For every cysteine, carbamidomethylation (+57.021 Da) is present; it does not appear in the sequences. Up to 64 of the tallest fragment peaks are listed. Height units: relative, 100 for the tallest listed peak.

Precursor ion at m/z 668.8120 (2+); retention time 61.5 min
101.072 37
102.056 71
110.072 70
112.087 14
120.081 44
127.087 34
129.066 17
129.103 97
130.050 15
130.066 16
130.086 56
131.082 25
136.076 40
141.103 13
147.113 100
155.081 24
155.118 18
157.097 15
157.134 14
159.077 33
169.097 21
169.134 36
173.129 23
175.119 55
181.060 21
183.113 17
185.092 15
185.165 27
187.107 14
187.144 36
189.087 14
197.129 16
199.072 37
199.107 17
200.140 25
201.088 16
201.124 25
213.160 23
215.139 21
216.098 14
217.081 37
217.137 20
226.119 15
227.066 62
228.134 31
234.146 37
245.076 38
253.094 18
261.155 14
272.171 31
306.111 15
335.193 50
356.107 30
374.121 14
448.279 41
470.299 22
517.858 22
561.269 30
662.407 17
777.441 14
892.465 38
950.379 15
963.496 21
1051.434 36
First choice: EDEADDTILTSK
Confidence in the match: 99%
Modified residues: none
Elemental formula: C54H89N13O26
Calculated monoisotopic mass: 1335.6042 Da
Cleavages seen: 9 of 11
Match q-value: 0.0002
Taxon: Caenorhabditis elegans
Residues the ladder does not order: E1-D2, T7-I8
Explained peaks: 147.113 y1 +K; 234.146 y2 +S; 335.193 y3 +T; 448.279 y4 +L; 662.407 y6 +TI; 777.441 y7 +D; 892.465 y8 +D; 963.496 y9 +A; 245.076 b2 +ED; 374.121 b3 +E; 129.103 y1-H2O; 130.086 y1-NH3; 227.066 b2-H2O; 356.107 b3-H2O; 102.056 a1; 217.081 a2

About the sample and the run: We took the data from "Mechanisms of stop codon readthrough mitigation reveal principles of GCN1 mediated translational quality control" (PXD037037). Organisms in this study: Caenorhabditis elegans and Homo sapiens. The proteins were cleaved with trypsin. Recorded with HCD fragmentation (instrument: Q Exactive HF).